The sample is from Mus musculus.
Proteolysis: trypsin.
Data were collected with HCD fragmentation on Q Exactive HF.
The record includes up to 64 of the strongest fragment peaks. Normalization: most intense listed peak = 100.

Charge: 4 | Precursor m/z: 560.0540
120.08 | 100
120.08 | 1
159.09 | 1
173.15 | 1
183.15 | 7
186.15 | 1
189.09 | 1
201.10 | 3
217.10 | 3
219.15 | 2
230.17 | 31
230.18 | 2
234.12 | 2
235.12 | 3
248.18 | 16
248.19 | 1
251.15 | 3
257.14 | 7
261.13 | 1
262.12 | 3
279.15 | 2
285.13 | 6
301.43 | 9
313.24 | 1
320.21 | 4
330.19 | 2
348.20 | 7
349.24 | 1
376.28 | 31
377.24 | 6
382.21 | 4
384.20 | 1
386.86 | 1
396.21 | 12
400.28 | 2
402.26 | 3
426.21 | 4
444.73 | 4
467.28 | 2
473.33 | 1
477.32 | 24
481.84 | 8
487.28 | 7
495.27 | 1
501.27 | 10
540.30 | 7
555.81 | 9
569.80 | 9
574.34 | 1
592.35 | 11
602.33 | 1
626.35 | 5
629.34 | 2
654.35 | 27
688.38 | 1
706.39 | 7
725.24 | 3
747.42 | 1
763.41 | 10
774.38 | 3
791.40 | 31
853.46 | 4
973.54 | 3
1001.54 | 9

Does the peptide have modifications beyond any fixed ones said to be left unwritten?
Yes, the following: a TMT 6/10/11-plex tag on the N-terminus and a TMT 6/10/11-plex tag on K14.

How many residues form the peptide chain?
14 residues in total.

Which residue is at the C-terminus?
It is lysine (K).

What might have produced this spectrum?
- (+229.16)-FYNHPLHFVFNDTK(+229.16) | almost certain

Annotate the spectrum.
y1	376.28
y2	477.32
y3	592.35
y4	706.39
y5	853.46
b1	377.24
b2	540.30
b3	654.35
b4	791.40
b4²⁺	396.21
b5²⁺	444.73
b6	1001.54
b6²⁺	501.27
b7²⁺	569.80
y3-H2O	574.34
y4-H2O	688.38
b4-NH3	774.38
a1	349.24
a3	626.35
a4	763.41
a6	973.54
int(FN-CO)	234.12
int(HP)	235.12
int(LH)	251.15
int(HF-CO)	257.14
int(FN)	262.12
int(HF)	285.13
int(HPL)	348.20
int(HFV)	384.20
int(PLHF)	495.27
imm F	120.08
intact tag	230.17

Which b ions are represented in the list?
b1, b2, b3, b4, b5, b6 and b7.

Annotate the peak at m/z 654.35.
m/z 654.35 corresponds to b3, i.e. the first 3 residues (FYN), charge 1+.

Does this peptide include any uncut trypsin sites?
None.